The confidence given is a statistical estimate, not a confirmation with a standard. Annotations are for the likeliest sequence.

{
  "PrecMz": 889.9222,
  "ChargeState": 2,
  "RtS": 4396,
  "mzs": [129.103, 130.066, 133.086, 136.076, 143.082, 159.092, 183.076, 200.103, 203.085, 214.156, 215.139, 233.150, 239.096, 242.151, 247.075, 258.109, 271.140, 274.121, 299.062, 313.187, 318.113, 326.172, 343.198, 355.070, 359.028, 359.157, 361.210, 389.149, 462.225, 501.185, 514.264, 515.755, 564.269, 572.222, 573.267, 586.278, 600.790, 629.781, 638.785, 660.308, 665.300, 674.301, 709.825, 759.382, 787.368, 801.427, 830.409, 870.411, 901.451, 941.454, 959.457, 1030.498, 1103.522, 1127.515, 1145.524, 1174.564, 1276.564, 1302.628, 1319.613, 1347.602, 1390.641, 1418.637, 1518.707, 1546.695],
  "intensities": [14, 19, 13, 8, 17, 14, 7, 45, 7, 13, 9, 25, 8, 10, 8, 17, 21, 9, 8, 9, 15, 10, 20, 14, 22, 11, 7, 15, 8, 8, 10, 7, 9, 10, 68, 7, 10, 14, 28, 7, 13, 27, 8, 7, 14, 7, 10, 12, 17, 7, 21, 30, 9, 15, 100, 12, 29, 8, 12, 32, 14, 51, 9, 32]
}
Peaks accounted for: 143.08 -> internal-AA, 159.09 -> imm W, 200.10 -> internal-AQ, 203.09 -> internal-MA, 214.16 -> internal-QI-CO, 215.14 -> y2-H2O, 233.15 -> y2, 242.15 -> internal-QI, 247.08 -> internal-DM, 258.11 -> internal-AAD, 271.14 -> internal-AAQ, 274.12 -> internal-SW, 313.19 -> internal-AQI, 318.11 -> internal-ADM, 343.20 -> y3-H2O, 359.16 -> internal-TAAD, 361.21 -> y3, 389.15 -> internal-AADM, 514.26 -> b4, 515.76 -> b9²⁺, 573.27 -> b10²⁺, 629.78 -> b11-H2O²⁺, 638.79 -> b11²⁺, 665.30 -> b12-H2O²⁺, 674.30 -> b12²⁺, 709.83 -> b13²⁺, 759.38 -> y14-NH3²⁺, 787.37 -> b6, 870.41 -> b7-H2O, 941.45 -> b8-H2O, 959.46 -> b8, 1030.50 -> b9, 1127.52 -> b10-H2O, 1145.52 -> b10, 1276.56 -> b11, 1319.61 -> a12, 1347.60 -> b12, 1390.64 -> a13, 1418.64 -> b13, 1518.71 -> a14, 1546.70 -> b14
Best match: EDLRSWTAADMAAQIT (confidence 99%)
PTMs: none
Chemical formula: C75H119N21O27S
Calculated mass: 1777.8305 Da
Precursor error: -0.4 ppm

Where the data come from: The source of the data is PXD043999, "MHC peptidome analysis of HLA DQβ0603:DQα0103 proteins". Source organism: Homo sapiens. HLA-DQ peptides eluted from purified protein, C18 cartridge cleanup (0.1% TFA wash, 50% acetonitrile elution), nanoLC C18 60 min gradient, Q Exactive data-dependent CID MS/MS, label free. Experimental condition: material: EBV-transformed B cell line, HLA-DQ peptidome. No digest: the peptides were measured without adding a protease. Recorded with HCD fragmentation (instrument: Q Exactive).